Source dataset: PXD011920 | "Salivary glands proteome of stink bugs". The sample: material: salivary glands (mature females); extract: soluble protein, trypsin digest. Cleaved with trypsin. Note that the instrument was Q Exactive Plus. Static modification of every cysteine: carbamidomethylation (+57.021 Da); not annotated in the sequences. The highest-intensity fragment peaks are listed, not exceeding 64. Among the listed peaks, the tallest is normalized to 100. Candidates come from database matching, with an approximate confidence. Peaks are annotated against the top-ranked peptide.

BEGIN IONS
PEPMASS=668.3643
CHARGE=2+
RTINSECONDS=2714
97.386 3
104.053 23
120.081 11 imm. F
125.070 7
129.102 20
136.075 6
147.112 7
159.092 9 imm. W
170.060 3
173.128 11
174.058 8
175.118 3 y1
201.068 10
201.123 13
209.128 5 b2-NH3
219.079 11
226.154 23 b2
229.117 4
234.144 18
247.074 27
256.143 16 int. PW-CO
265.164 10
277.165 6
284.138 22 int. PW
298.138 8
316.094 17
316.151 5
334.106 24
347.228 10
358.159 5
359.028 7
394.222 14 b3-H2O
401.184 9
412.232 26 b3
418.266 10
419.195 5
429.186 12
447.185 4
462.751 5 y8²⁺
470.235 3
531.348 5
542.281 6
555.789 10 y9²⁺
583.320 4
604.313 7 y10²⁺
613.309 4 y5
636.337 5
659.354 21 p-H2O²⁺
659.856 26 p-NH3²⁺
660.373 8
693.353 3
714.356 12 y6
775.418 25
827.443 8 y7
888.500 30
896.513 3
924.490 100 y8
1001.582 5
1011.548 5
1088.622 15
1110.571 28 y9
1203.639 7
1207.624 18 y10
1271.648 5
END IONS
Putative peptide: KPWPLTFSFGR
Conf.: confident, 99%
Monoisotopic mass: 1334.7135 Da; Bonds covered: 7 of 10; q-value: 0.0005; Stretches of unproven order: F7-G10